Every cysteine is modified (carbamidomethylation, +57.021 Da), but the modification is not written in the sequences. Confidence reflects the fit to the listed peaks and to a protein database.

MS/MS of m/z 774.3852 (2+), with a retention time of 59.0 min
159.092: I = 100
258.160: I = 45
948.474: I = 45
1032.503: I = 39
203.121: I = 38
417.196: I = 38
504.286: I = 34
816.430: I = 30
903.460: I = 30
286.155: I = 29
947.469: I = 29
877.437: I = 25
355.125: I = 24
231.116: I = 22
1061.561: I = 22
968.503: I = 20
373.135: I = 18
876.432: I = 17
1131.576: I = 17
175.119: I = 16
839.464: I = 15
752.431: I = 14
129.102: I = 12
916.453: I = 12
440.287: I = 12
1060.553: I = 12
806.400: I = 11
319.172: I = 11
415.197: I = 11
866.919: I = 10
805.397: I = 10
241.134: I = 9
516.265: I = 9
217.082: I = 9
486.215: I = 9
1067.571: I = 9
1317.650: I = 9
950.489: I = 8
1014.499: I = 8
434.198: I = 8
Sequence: MVWVESPTNPM[Oxidation]LK (prob. 99%)
Modifications: oxidation on M11
Matched intensity: 65%
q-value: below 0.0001
Protein: Cys/Met metabolism PLP-dependent enzyme (MXAN_2035, Q1DAQ9)
Position in protein: 137-149
Organism: Myxococcus xanthus
Observed mass: 1546.756 Da
Residues the ladder does not order: M1-V2, P7-N9, P10-K13
Matched peaks:
159.092: I = 100 immonium W
258.160: I = 45 int VW-CO
948.474: I = 45 unknown
1032.503: I = 39 y9
203.121: I = 38 a2
417.196: I = 38 b3
504.286: I = 34 y4
816.430: I = 30 y7
903.460: I = 30 y8
286.155: I = 29 int VW
947.469: I = 29 unknown
877.437: I = 25 unknown
355.125: I = 24 unknown
231.116: I = 22 b2
1061.561: I = 22 unknown
968.503: I = 20 y9-CH4SO
373.135: I = 18 unknown
876.432: I = 17 unknown
1131.576: I = 17 y10
175.119: I = 16 unknown
839.464: I = 15 y8-CH4SO
752.431: I = 14 y7-CH4SO
129.102: I = 12 y1-H2O
916.453: I = 12 unknown
440.287: I = 12 y4-CH4SO
1060.553: I = 12 unknown
806.400: I = 11 unknown
319.172: I = 11 unknown
415.197: I = 11 int WVE
866.919: I = 10 unknown
805.397: I = 10 unknown
241.134: I = 9 unknown
516.265: I = 9 b4
217.082: I = 9 int ES
486.215: I = 9 unknown
1067.571: I = 9 y10-CH4SO
1317.650: I = 9 y11
950.489: I = 8 unknown
1014.499: I = 8 y9-H2O
434.198: I = 8 unknown

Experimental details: Taxonomy: Myxococcus xanthus DK 1622. Conditions of this sample: strain: DK1622 derivative. The protease used was trypsin. These spectra were measured on Q Exactive.